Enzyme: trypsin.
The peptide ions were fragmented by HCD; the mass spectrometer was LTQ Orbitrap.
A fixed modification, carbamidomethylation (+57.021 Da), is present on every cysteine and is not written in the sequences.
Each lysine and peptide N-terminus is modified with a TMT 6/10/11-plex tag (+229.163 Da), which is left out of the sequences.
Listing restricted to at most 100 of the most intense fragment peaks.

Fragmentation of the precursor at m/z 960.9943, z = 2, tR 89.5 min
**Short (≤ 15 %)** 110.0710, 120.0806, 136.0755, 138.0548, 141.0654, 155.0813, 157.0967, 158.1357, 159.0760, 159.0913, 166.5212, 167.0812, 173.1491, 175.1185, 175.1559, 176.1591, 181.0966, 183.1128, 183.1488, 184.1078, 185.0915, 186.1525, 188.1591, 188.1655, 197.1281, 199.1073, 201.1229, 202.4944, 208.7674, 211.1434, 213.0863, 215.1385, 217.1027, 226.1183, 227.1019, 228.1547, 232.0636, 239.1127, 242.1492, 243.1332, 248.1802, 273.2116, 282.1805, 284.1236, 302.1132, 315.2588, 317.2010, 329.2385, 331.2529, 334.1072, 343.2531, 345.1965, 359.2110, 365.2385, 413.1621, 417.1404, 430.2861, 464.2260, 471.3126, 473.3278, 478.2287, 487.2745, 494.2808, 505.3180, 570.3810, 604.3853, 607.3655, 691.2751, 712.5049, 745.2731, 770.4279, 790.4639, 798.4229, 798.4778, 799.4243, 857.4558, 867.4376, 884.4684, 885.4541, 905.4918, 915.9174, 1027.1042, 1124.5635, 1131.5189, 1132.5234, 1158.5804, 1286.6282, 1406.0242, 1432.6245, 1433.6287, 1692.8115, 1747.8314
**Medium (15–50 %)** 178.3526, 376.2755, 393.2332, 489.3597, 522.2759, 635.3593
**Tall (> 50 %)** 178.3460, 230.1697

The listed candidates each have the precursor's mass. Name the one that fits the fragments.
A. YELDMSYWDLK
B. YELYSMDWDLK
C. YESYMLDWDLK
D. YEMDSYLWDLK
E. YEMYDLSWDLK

Chosen: B (YELYSMDWDLK).

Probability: 0.99
Fragment annotation: {"y1+": 376.2755, "y2+": 489.3597, "y3+": 604.3853, "y4+": 790.4639, "y5+": 905.4918, "y8+": 1286.6282, "b1+": 393.2332, "b2+": 522.2759, "b3+": 635.3593, "b4+": 798.4229, "b5+": 885.4541, "b7+": 1131.5189, "b9+": 1432.6245, "b5-H2O+": 867.4376, "a1+": 365.2385, "a2+": 494.2808, "a3+": 607.3655, "a4+": 770.4279, "a5+": 857.4558, "internal SMD": 334.1072, "internal DWD": 417.1404, "Y immonium": 136.0755, "W immonium": 159.0913, "tag ion": 230.1697, "b4+ 13C": 799.4243, "b7+ 13C": 1132.5234}